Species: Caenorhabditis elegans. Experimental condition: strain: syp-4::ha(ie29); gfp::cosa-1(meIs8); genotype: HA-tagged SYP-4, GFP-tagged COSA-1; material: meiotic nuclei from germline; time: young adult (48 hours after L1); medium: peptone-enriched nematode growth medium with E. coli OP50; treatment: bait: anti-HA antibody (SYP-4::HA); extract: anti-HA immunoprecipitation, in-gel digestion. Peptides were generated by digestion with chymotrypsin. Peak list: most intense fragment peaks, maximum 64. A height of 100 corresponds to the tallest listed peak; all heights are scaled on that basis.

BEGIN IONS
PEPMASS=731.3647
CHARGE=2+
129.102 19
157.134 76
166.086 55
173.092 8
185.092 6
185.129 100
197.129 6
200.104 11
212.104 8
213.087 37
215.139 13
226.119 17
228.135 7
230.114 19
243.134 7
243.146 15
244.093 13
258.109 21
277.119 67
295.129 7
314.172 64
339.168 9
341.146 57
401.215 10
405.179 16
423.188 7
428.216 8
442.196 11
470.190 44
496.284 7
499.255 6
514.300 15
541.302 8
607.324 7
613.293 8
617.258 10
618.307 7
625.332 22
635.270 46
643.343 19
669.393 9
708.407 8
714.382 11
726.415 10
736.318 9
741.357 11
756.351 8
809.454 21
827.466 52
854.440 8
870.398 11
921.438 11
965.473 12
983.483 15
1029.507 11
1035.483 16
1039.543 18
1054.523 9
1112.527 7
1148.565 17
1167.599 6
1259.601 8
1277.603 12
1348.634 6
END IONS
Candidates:
1. LAELNKGTPDQEF 0.99
PTMs: none | Molecular formula: C64H100N16O23 | Calculated mass: 1460.7147 Da | Explained intensity: 77% | Species: Caenorhabditis elegans | Specificity: one end was not made by the enzyme | Order not fixed by the main ion series: P9-D10
Explained peaks: 185.129: b2 | 157.134: a2 | 277.119: y2-H2O | 314.172: b3 | 341.146: internal-PDQ | 166.086: y1 | 827.466: b8 | 635.270: y5 | 470.190: internal-PDQE | 213.087: internal-PD | 809.454: b8-H2O | 258.109: internal-QE | 230.114: internal-QE-CO | 1039.543: b10 | 1148.565: y10 | 1035.483: y9 | 405.179: y3-H2O | 243.146: internal-NK | 215.139: internal-EL-CO | 244.093: internal-DQ | 1277.603: y11 | 442.196: internal-TPDQ | 921.438: y8 | 617.258: y5-H2O | 726.415: b7 | 401.215: internal-NKGT | 736.318: y6 | 669.393: b6 | 428.216: internal-AELN | 708.407: b7-H2O | 1259.601: y11-H2O | 541.302: b5 | 228.135: internal-LN | 423.188: y3 | 295.129: y2 | 243.134: internal-EL | 185.092: internal-PD-CO | 1348.634: y12 | 1167.599: b11